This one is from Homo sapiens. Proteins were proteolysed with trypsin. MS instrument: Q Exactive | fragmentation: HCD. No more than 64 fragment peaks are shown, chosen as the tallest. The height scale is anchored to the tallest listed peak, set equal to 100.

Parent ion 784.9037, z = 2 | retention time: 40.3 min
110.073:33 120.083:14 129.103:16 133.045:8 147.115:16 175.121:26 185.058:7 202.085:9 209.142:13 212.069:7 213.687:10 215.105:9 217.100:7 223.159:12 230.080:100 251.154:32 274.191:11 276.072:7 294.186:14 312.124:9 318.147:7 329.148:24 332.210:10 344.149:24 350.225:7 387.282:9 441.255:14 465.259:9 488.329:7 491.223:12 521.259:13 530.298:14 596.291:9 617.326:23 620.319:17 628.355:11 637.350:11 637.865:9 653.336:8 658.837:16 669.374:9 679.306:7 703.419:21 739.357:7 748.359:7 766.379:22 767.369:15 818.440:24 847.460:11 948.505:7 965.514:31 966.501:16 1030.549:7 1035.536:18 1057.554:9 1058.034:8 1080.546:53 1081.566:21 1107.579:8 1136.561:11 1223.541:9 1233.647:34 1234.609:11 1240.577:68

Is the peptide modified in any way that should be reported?
Yes. Modification(s): carbamidomethylation on C13.

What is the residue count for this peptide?
A total of 14 residues.

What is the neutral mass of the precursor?
In daltons, 1567.793, from (m/z − 1.00728) × 2.

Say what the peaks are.
- y1, 175.12
- y4, 521.26
- y5, 620.32
- y7, 847.46
- y8, 948.51
- y9, 1035.54
- y10, 1136.56
- y11, 1233.65
- y11^2+, 617.33
- y12-H2O^2+, 658.84
- b2-H2O, 217.10
- b3-H2O, 318.15
- b10-H2O, 1030.55
- imm F, 120.08
- imm C(cam), 133.05

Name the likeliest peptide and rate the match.
FSTPTSTNIVSVC[+57.0215]R
Assignment confidence: 99%

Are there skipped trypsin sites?
Missed sites: 0.

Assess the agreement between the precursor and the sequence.
The theoretical value, m/z 784.8905, yields a relative error of +16.8 ppm.

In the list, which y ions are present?
y1, y4, y5, y7, y8, y9, y10 and y11.